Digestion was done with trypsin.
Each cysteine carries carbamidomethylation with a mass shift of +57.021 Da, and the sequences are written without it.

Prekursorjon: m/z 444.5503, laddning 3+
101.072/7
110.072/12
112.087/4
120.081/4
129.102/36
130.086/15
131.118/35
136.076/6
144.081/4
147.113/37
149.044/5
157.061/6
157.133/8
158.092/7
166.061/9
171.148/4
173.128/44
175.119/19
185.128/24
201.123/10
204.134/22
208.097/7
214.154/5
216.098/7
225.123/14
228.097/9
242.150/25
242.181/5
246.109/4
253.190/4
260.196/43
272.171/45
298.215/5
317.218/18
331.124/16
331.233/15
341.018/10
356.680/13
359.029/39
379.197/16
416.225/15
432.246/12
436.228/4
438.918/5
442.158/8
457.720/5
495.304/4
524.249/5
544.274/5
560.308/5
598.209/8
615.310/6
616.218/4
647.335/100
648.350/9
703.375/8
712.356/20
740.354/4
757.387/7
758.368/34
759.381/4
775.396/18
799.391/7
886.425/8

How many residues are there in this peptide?
It contains 13 residues.

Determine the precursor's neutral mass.
The expression (m/z − 1.00728) × 3 evaluates to 1330.629 Da.

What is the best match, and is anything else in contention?
* TVSSASSPAMTHR [99%]

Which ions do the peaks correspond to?
175.12 y1 | 544.27 y4 | 615.31 y5 | 712.36 y6 | 356.68 y6 2+ | 799.39 y7 | 886.43 y8 | 201.12 b2 | 158.09 y1-NH3 | 173.13 a2 | 110.07 immonium H | 112.09 immonium R-NH3

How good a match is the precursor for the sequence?
The error is -0.7 ppm relative to the theoretical m/z of 444.5506.

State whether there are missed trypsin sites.
None were missed.

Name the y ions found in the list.
y1, y4, y5, y6, y7 and y8.

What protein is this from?
Anion exchange protein (Slc4a4, A7E1Z5), residues 230 to 242.